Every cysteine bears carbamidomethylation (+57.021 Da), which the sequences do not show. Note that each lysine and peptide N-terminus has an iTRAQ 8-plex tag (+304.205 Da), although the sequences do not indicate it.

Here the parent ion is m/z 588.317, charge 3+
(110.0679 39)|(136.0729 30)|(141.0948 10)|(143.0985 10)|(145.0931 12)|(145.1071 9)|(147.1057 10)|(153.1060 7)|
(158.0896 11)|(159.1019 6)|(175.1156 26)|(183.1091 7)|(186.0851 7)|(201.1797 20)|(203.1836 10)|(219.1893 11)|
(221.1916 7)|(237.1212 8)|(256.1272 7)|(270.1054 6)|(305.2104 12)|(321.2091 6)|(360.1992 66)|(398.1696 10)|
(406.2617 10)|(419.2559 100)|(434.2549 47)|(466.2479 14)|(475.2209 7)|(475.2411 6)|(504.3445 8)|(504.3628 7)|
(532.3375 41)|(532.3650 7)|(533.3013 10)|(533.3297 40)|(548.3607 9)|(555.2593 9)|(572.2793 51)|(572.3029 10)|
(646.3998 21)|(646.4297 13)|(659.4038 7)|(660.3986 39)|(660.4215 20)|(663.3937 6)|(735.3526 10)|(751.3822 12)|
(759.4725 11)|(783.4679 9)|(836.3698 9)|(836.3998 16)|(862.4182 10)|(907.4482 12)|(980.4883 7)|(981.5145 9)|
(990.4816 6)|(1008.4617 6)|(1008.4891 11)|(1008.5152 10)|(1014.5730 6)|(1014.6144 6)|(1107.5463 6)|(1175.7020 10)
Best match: EVLHTQGVEFGSR
How sure: secure
Mods: only the fixed ones; Chemical formula: C70[13C]7H123N22[15N]O24; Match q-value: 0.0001
Matched peaks: 158.0896 y1-NH3, 175.1156 y1, 406.2617 a1, 434.2549 b1, 466.2479 y4, 533.3297 b2, 646.3998 b3, 751.3822 y7, 783.4679 b4, 862.4182 y8-NH3, 980.4883 y9

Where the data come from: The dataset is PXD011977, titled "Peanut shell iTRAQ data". organism=Arachis hypogaea. Sample details: run type: fraction series; material: shell; extract: high-pH reversed-phase peptide fraction; itraq channels: mixed treatment conditions. Proteolysis: trypsin. The instrument in this experiment was TripleTOF 5600.